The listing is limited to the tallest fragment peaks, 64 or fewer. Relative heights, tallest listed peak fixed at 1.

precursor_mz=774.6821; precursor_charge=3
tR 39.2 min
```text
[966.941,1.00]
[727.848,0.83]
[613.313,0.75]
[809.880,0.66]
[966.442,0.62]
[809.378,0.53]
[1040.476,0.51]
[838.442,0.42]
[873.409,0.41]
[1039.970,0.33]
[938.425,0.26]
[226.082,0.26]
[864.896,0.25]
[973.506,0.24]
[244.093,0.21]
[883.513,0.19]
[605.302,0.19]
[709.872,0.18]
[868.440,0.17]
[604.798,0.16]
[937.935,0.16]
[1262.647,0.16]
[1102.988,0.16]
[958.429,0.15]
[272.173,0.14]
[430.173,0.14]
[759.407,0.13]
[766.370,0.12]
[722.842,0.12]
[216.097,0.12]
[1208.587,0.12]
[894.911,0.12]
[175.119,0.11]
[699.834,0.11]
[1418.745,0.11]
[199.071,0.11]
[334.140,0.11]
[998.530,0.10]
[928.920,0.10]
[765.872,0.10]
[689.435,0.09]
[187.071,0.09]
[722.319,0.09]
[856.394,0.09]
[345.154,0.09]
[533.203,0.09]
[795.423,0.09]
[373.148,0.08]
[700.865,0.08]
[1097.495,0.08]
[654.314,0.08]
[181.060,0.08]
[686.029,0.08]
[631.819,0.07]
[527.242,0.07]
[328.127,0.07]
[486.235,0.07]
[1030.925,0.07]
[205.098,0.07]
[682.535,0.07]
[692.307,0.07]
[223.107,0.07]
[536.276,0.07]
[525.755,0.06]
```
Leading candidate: ENFGEQYGD[Carbamidomethyl]PGWGQSQGRPR
Match probability: 75%
Close rivals: another sequence or form, 25%
Precursor neutral mass: 2321.024 Da
Fragment assignments: y1 = 175.119 | y2 = 272.173 | y9^2+ = 536.276 | y11^2+ = 613.313 | y13^2+ = 727.848 | y14^2+ = 809.378 | y15^2+ = 873.409 | y16^2+ = 937.935 | y17^2+ = 966.442 | y18^2+ = 1039.970 | b2 = 244.093 | y8-17 = 868.440 | y11-17 = 1208.587 | y11-17^2+ = 604.798 | y15-17^2+ = 864.896 | y16-18^2+ = 928.920 | b2-18 = 226.082 | b3-18 = 373.148 | b4-18 = 430.173 | a2 = 216.097 | int(GE) = 187.071 | int(FG) = 205.098 | int(FGE) = 334.140 | y11-17^2+ iso1 = 605.302 | y14^2+ iso1 = 809.880 | y17^2+ iso1 = 966.941 | y18^2+ iso1 = 1040.476

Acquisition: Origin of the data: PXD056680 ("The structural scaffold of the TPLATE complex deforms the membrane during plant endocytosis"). Sample source (organism): Arabidopsis thaliana. Proteins were digested with trypsin.